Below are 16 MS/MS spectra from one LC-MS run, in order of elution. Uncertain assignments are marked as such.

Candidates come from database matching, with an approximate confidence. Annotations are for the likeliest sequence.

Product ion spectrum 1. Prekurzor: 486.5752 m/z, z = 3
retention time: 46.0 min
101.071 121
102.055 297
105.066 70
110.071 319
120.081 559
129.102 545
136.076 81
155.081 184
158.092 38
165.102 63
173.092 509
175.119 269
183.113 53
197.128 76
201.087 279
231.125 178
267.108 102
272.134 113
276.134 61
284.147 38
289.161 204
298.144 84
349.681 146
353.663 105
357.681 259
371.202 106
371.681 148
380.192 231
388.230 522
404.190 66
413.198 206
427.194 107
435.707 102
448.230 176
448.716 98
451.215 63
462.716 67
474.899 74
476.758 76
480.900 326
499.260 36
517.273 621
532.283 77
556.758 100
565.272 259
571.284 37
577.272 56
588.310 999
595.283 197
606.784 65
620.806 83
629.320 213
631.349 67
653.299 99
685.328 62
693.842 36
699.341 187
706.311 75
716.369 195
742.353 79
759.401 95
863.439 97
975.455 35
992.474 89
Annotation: y1 (175.119), y2 (289.161), y3 (388.230), y4 (517.273), y5 (588.310), y6 (716.369), y7 (863.439), y8 (992.474), y9++ (565.272), y10++ (629.320), y11++ (693.842), b2 (201.087), b5 (595.283), b5++ (298.144), b6 (742.353), b6++ (371.681), b7++ (435.707), y1-NH3 (158.092), y2-NH3 (272.134), y3-NH3 (371.202), y4-H2O (499.260), y5-NH3 (571.284), y6-NH3 (699.341), y6-H2O++ (349.681), y8-NH3 (975.455), y9-NH3++ (556.758), y10-NH3++ (620.806), y11-NH3++ (685.328), b4-H2O (448.230), b5-H2O (577.272), b7-NH3++ (427.194), b8-NH3++ (462.716), a2 (173.092), precursor-NH3+++ (480.900), HE internal (267.108), FQ internal (276.134), immonium Q (101.071), immonium E (102.055), immonium H (110.071), immonium F (120.081)
Interpretation: AEKHEFQAEVNR
Estimated confidence: confident
Also possible: none
Modifications: none
Explained intensity: 73%
Protein's organism: Nematostella vectensis

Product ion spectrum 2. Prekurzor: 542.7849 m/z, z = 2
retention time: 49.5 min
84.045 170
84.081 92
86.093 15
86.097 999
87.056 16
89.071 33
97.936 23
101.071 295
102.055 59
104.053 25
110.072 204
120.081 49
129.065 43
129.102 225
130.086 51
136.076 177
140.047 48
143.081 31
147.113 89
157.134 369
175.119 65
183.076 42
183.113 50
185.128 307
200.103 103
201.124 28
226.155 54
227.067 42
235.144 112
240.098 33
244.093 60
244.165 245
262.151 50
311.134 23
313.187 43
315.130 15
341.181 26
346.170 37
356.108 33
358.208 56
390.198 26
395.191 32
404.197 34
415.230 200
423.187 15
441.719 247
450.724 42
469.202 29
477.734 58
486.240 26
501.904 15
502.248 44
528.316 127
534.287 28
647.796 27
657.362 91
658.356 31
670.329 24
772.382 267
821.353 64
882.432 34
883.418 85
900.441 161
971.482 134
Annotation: y1 (147.113), y2 (244.165), y3 (358.208), y4 (415.230), y5 (528.316), y6 (657.362), y7 (772.382), y8 (900.441), y8++ (450.724), y9 (971.482), y9++ (486.240), b2 (185.128), b3 (313.187), y1-H2O (129.102), y1-NH3 (130.086), y2-H2O (226.155), y3-NH3 (341.181), y8-H2O (882.432), y8-NH3 (883.418), y8-H2O++ (441.719), y9-NH3++ (477.734), a2 (157.134), AQ internal (200.103), QD internal (244.093), AQD internal (315.130), immonium E-H2O (84.045), immonium K-NH3 (84.081), immonium L/I (86.097), immonium N (87.056), immonium Q (101.071), immonium E (102.055)
Interpretation: IAQDELGNPK
Estimated confidence: confident
Also possible: none
Modifications: none
Explained intensity: 76%
Protein's organism: Nematostella vectensis

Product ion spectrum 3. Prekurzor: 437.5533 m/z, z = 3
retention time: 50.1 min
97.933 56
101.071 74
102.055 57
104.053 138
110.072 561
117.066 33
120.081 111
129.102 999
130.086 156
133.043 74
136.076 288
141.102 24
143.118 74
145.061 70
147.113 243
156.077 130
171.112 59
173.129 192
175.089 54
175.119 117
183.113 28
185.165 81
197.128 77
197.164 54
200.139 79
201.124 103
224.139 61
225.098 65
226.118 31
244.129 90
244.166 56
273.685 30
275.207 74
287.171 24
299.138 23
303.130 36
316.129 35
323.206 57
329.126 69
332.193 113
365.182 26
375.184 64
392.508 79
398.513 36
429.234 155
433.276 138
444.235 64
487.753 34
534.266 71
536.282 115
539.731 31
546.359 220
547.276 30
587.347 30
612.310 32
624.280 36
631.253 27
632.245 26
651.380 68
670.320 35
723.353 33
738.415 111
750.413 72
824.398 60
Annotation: y1 (147.113), y3 (365.182), y5 (624.280), y6 (723.353), y7 (824.398), y9++ (534.266), y11++ (612.310), b2 (145.061), b3 (244.129), y1-H2O (129.102), y1-NH3 (130.086), b3-H2O (226.118), a2 (117.066), immonium M (104.053), immonium C(cam) (133.043)
Interpretation: SGVDKTVC(cam)VSMK
Estimated confidence: confident
Also possible: none
Modifications: carbamidomethylation on C8
Explained intensity: 33%
Protein's organism: Nematostella vectensis

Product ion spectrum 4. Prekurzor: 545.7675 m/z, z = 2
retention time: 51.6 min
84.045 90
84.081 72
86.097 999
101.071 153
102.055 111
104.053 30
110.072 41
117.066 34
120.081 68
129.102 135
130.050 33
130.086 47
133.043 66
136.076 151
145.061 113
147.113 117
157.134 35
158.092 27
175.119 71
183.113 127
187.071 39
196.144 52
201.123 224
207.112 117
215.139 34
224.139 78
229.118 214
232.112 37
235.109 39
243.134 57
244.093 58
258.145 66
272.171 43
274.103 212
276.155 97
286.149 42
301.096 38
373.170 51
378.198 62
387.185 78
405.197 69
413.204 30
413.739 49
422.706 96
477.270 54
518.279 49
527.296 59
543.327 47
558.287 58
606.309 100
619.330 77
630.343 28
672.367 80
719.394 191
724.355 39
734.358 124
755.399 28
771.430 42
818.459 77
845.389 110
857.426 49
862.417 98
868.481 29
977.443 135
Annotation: y1 (147.113), y2 (276.155), y3 (405.197), y4 (518.279), y5 (619.330), y6 (734.358), y7 (862.417), y8 (977.443), b2 (229.118), y1-H2O (129.102), y1-NH3 (130.086), y2-H2O (258.145), y3-H2O (387.185), y7-NH3 (845.389), y7-H2O++ (422.706), a2 (201.123), TL internal (215.139), LE internal (243.134), DQ internal (244.093), immonium E-H2O (84.045), immonium K-NH3 (84.081), immonium L/I (86.097), immonium Q (101.071), immonium E (102.055)
Interpretation: LDQDTLEEK
Estimated confidence: confident
Also possible: none
Modifications: none
Explained intensity: 56%
Protein's organism: Nematostella vectensis

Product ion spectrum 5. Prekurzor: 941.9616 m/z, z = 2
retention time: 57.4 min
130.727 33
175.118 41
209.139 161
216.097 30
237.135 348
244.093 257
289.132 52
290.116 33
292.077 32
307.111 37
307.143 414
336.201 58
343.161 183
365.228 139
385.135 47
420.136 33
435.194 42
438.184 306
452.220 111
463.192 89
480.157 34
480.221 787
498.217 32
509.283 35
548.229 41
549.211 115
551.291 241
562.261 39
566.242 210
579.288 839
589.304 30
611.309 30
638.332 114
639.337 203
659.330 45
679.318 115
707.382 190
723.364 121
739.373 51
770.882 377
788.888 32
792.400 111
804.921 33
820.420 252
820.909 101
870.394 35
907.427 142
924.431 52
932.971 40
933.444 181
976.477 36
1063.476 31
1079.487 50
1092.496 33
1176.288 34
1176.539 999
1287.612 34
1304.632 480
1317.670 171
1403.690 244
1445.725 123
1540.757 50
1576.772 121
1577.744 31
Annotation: y2 (307.143), y3 (438.184), y4 (566.242), y5 (679.318), y6 (792.400), y7 (907.427), y9 (1079.487), y10 (1176.539), y11 (1304.632), y12 (1403.690), y13 (1540.757), y13++ (770.882), y14++ (820.420), b2 (244.093), b3 (343.161), b4 (480.221), b5 (579.288), b6 (707.382), b9 (976.477), b12 (1317.670), b13 (1445.725), b13++ (723.364), b14 (1576.772), b14++ (788.888), y2-H2O (289.132), y2-NH3 (290.116), y4-H2O (548.229), y4-NH3 (549.211), y11-NH3 (1287.612), b4-NH3 (463.192), b5-NH3 (562.261), a2 (216.097), a5 (551.291), precursor-H2O++ (932.971), precursor-NH3++ (933.444), VH-CO internal (209.139), VH internal (237.135), MC(cam) internal (292.077), VHV internal (336.201), HVK internal (365.228), PGDD internal (385.135), QMC(cam) internal (420.136), PGDDI internal (498.217)
Interpretation: NEVHVKPGDDIIQMC(cam)K
Estimated confidence: confident
Also possible: none
Modifications: carbamidomethylation on C15
Explained intensity: 88%
Protein's organism: Nematostella vectensis

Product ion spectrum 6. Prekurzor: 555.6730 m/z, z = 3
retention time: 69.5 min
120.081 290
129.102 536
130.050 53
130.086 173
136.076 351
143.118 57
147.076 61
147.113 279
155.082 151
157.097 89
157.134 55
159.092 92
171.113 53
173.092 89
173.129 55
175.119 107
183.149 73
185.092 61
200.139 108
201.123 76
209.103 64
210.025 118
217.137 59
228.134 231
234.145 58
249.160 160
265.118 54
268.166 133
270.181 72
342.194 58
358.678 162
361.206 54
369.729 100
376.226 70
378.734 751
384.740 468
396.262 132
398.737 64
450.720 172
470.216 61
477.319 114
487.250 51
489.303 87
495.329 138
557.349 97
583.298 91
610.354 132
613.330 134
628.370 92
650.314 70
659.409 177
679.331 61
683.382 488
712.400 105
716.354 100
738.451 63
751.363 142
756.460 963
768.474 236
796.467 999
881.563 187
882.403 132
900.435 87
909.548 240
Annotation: y1 (147.113), y3 (361.206), y4 (489.303), y6 (659.409), y7 (756.460), y7++ (378.734), b6 (683.382), b6++ (342.194), b7 (796.467), b7++ (398.737), b8 (909.548), y1-H2O (129.102), y1-NH3 (130.086), y7-H2O (738.451), y7-H2O++ (369.729), a7 (768.474), GI-CO internal (143.118), PG internal (155.082), GI internal (171.113), IPG internal (268.166), PGIK internal (396.262), PGIKV internal (495.329), PGIKVD internal (610.354)
Interpretation: LLRDQGIIPGIKVDK
Estimated confidence: confident
Also possible: none
Modifications: none
Explained intensity: 56%
Protein's organism: Nematostella vectensis

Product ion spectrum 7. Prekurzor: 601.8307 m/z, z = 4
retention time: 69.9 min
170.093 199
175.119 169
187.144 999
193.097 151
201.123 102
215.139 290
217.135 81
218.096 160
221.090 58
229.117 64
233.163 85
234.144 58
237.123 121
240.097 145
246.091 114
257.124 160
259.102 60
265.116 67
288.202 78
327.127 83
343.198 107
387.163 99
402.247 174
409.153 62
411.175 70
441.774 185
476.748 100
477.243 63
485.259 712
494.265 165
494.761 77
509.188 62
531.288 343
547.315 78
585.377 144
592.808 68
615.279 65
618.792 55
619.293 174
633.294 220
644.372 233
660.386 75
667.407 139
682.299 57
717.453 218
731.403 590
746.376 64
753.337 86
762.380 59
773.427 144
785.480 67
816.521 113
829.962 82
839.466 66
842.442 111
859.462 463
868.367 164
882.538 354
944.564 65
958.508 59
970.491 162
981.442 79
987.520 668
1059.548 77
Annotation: y1 (175.119), y6 (633.294), y7 (746.376), y8 (859.462), y10 (987.520), y10++ (494.265), b15++ (773.427), b16++ (829.962), y6-H2O (615.279), y8-NH3 (842.442), y10-NH3 (970.491), y10-H2O++ (485.259), y21-NH3++ (1059.548)
Interpretation: IRAQEGKPNPQVVGALLGTQDGR
Estimated confidence: possible
Also possible: none

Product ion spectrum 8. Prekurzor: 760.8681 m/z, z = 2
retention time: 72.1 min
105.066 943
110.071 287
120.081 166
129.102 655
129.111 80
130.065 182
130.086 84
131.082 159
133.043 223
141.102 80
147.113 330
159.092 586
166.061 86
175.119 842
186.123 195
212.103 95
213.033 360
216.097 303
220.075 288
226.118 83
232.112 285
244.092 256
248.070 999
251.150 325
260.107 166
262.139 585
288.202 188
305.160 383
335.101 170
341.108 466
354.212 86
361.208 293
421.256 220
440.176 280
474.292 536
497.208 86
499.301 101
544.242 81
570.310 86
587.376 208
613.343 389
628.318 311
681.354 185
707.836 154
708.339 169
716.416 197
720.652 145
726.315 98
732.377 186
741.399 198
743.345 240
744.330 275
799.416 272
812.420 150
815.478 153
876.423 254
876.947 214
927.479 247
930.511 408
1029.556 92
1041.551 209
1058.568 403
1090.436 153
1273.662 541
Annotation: y1 (147.113), y2 (262.139), y3 (361.208), y4 (474.292), y5 (587.376), y6 (716.416), y7 (815.478), y8 (930.511), y9 (1058.568), y11 (1273.662), b2 (248.070), b3 (335.101), y1-H2O (129.102), y1-NH3 (130.086), y9-NH3 (1041.551), y12-H2O++ (708.339), a2 (220.075), immonium C(cam) (133.043)
Interpretation: SC(cam)SQQDVEILVDK
Estimated confidence: confident
Also possible: none
Modifications: carbamidomethylation on C2
Explained intensity: 37%
Protein's organism: Nematostella vectensis

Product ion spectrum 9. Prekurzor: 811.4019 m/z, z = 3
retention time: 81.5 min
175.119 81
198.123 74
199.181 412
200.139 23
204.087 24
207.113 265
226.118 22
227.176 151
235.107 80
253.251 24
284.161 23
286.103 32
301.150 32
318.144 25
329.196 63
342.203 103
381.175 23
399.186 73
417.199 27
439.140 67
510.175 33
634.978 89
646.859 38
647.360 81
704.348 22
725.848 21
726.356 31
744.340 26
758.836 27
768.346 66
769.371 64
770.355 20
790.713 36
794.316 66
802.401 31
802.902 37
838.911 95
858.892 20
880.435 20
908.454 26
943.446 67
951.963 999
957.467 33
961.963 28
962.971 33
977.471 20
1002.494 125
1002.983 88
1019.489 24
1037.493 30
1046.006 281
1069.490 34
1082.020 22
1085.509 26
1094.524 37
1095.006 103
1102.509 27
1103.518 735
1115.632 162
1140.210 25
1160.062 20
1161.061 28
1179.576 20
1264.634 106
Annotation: y1 (175.119), y13++ (838.911), y15++ (951.963), y16++ (1002.494), y17++ (1046.006), y18++ (1103.518), y19++ (1160.062), b2 (227.176), b3 (342.203), y15-NH3++ (943.446), y17-NH3++ (1037.493), y18-NH3++ (1095.006), a2 (199.181), IDST internal (417.199)
Interpretation: LIDSTPEMESEIEKEREQIR
Estimated confidence: probable
Also possible: none
Modifications: none
Explained intensity: 58%
Protein's organism: Nematostella vectensis

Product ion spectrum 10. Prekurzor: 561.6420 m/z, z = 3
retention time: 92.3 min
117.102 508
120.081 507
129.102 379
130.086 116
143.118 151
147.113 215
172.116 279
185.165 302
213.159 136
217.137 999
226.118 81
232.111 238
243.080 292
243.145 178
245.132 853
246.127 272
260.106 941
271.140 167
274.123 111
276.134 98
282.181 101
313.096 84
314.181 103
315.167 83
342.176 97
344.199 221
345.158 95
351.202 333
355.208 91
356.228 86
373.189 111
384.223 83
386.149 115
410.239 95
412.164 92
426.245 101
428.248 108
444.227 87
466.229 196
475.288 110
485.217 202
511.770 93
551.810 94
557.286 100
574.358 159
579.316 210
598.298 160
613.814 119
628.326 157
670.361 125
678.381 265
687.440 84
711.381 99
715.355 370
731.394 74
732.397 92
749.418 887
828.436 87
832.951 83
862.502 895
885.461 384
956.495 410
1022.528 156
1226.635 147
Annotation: y1 (147.113), y3 (355.208), y4 (426.245), y5 (557.286), y6 (628.326), y7 (715.355), y8 (828.436), y9 (885.461), y10 (956.495), y14 (1226.635), y14++ (613.814), y15++ (670.361), b2 (245.132), b3 (344.199), y1-H2O (129.102), y1-NH3 (130.086), y16-NH3++ (711.381), a2 (217.137), GGGV internal (271.140), AMA internal (274.123)
Interpretation: MLVIGGGVAGLSAMAHAK
Estimated confidence: confident
Also possible: none
Modifications: none
Explained intensity: 36%

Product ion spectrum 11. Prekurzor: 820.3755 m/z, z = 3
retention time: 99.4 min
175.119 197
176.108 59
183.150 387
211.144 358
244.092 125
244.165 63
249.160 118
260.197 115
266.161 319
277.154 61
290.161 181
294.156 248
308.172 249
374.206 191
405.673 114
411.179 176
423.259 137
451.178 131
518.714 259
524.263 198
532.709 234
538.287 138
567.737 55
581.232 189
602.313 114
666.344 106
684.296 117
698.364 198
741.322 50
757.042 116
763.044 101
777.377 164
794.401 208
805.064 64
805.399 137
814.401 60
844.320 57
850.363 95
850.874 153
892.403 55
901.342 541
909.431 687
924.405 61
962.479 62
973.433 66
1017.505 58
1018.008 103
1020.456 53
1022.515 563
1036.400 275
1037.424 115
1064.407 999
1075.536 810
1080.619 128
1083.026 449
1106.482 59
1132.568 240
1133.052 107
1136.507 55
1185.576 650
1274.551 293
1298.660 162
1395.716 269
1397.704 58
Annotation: y2 (260.197), y3 (423.259), y4 (538.287), y5 (666.344), y6 (794.401), y7 (909.431), y8 (1022.515), y9 (1185.576), y10 (1298.660), y11 (1395.716), y11++ (698.364), b3 (411.179), b4 (524.263), b5 (684.296), b6 (844.320), b7 (901.342), b7++ (451.178), b8 (1064.407), b8++ (532.709), b9++ (581.232), b10 (1274.551), y6-NH3 (777.377), y7-NH3 (892.403), PL-CO internal (183.150), PL internal (211.144), DQ internal (244.092), LY-CO internal (249.160), LY internal (277.154), YPL internal (374.206), PLYLD internal (602.313)
Interpretation: C(cam)IHIC(cam)C(cam)GYPLYLDQQDYIK
Estimated confidence: confident
Also possible: none
Modifications: carbamidomethylation on C1, carbamidomethylation on C5 and carbamidomethylation on C6
Explained intensity: 60%
Protein's organism: Nematostella vectensis

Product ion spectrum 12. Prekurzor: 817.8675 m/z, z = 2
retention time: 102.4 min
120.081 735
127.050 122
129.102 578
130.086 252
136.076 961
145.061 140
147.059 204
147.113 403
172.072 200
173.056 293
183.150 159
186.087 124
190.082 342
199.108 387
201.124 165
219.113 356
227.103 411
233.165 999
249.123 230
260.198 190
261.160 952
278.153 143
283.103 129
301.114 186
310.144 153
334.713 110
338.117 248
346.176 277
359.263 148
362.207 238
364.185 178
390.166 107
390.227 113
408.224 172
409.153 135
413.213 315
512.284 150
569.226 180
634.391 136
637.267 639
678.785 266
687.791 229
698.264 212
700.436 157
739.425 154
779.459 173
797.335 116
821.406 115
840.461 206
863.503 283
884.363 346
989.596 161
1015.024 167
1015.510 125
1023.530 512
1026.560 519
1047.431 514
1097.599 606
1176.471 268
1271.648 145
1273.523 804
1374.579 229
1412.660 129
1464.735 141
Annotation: y1 (147.113), y2 (278.153), y4 (569.226), y5 (698.264), y6 (797.335), y7 (884.363), y8 (1047.431), y9 (1176.471), y10 (1273.523), y10++ (637.267), y11 (1374.579), y11++ (687.791), b2 (261.160), b3 (362.207), y1-H2O (129.102), y1-NH3 (130.086), y6-H2O++ (390.166), y11-H2O++ (678.785), a2 (233.165), TP internal (199.108), PE internal (227.103), FT internal (249.123), FTP internal (346.176), immonium F (120.081), immonium Y (136.076)
Interpretation: IFTPEYSVEC(cam)MMK
Estimated confidence: confident
Also possible: none
Modifications: carbamidomethylation on C10
Explained intensity: 57%
Protein's organism: Nematostella vectensis

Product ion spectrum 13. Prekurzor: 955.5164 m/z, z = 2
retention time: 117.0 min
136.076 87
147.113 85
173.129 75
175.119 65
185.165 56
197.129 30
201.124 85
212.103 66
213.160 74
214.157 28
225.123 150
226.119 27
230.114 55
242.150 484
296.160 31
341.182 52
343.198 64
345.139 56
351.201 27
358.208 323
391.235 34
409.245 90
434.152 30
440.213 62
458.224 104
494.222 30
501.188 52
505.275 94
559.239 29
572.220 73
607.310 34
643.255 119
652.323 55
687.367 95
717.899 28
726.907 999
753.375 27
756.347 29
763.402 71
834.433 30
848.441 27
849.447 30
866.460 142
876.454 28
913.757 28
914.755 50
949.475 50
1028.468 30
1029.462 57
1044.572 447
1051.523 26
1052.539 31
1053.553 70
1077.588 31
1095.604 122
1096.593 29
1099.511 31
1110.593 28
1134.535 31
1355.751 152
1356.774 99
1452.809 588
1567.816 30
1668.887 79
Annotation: y1 (147.113), y3 (358.208), y4 (505.275), y7 (834.433), y9 (1044.572), y12 (1355.751), y13 (1452.809), y13++ (726.907), y15 (1668.887), b2 (242.150), b3 (343.198), b4 (458.224), b6 (652.323), b7 (753.375), b8 (866.460), y3-NH3 (341.182), y13-H2O++ (717.899), b2-NH3 (225.123), b4-H2O (440.213), b8-H2O (848.441), a2 (214.157), IS-CO internal (173.129), IS internal (201.124), PN internal (212.103), QT internal (230.114), PPT internal (296.160), QTD internal (345.139), PPTI internal (409.245), PISELF internal (687.367), b8-H2O 13C (849.447)
Interpretation: IQTDPPTIPISELFPNK
Estimated confidence: confident
Also possible: none
Modifications: none
Explained intensity: 74%
Protein's organism: Nematostella vectensis

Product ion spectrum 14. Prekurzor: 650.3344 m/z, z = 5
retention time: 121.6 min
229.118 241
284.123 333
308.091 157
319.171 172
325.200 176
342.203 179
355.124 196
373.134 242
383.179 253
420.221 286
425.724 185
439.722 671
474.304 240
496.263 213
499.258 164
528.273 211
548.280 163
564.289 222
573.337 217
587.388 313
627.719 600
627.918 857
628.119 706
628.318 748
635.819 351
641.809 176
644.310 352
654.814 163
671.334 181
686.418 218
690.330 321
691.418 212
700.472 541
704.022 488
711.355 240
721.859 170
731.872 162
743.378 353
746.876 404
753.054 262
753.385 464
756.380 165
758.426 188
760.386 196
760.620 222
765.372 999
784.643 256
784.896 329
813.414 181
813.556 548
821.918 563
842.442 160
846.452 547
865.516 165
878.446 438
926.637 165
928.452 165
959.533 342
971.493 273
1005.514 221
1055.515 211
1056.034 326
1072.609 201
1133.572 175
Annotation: y3 (319.171), y4 (420.221), y6 (644.310), y7 (743.378), y8 (842.442), y9 (1005.514), y10 (1133.572), y11++ (635.819), y12++ (671.334), y13++ (721.859), y14++ (765.372), y15++ (821.918), y15+++ (548.280), y18++ (971.493), y20+++ (704.022), y21+++ (753.054), y30^5 (627.719), b9 (878.446), b9++ (439.722), b10++ (496.263), b14++ (711.355), b15++ (746.876), y14-H2O++ (756.380), y15-NH3++ (813.414), PAD internal (284.123), y30^5 13C (627.918), y30^5 13C2 (628.119), y30^5 13C3 (628.318), y21+++ 13C (753.385)
Interpretation: LPDGSGITHLFPADALLSTAHQYVVSHTGSR
Estimated confidence: confident
Also possible: none
Modifications: none
Explained intensity: 56%
Protein's organism: Nematostella vectensis

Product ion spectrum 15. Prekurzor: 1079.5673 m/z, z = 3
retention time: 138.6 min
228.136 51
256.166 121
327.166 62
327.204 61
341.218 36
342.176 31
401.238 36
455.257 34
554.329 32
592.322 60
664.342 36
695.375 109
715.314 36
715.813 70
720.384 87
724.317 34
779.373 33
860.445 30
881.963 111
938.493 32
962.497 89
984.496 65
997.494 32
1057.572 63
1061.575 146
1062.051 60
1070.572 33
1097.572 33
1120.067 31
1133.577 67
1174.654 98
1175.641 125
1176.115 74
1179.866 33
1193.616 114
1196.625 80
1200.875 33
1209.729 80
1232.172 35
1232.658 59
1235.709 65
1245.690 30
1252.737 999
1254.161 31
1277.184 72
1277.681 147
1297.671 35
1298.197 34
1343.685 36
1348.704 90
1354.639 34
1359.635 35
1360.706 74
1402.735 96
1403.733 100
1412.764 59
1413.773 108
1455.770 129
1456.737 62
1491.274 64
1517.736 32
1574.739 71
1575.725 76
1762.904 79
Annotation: y9 (1193.616), y15 (1762.904), y15++ (881.963), y16++ (938.493), y18++ (1061.575), y20++ (1175.641), y21++ (1232.172), y22++ (1297.671), y26++ (1455.770), y27++ (1491.274), b3 (256.166), b4 (327.204), b12-H2O (1097.572), b14-H2O (1343.685), b22-NH3++ (1070.572)
Interpretation: AALAGGTTMIIDFVIPAKGESLLEAYDKWR
Estimated confidence: probable
Also possible: none
Modifications: none
Explained intensity: 23%
Protein's organism: Nematostella vectensis

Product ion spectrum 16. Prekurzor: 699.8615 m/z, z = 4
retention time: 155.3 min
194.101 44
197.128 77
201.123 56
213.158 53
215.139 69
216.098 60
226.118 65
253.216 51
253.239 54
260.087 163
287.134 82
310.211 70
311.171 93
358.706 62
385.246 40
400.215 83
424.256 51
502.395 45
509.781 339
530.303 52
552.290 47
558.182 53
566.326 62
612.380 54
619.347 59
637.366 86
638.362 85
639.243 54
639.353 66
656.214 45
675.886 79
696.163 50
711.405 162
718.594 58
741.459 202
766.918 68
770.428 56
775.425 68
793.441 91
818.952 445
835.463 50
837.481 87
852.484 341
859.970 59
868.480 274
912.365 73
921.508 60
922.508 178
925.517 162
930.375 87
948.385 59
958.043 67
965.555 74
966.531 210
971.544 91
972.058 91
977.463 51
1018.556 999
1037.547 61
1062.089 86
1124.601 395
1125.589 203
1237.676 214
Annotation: y5 (566.326), y6 (637.366), y8 (837.481), y9 (966.531), y10 (1037.547), y11 (1124.601), y12 (1237.676), y12++ (619.347), y13++ (675.886), y14++ (711.405), y15++ (775.425), y16++ (818.952), y17++ (868.480), b3 (260.087), b11 (948.385), y15-NH3++ (766.918), y17-NH3++ (859.970), b7-H2O (558.182), b11-H2O (930.375), AGS internal (216.098), SQA internal (287.134), TALV internal (385.246), SQAL internal (400.215)
Interpretation: DGSSGDGVTTALVSQALLSAESIAGSFKK
Estimated confidence: confident
Also possible: none
Modifications: none
Explained intensity: 40%
Protein's organism: Nematostella vectensis

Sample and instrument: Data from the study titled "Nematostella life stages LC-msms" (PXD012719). Species: Nematostella vectensis. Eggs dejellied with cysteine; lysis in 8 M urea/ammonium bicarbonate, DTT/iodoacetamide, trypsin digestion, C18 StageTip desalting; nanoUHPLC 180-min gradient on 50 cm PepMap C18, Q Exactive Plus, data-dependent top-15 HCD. Protein digestion was performed with trypsin. Method used for fragmentation: HCD.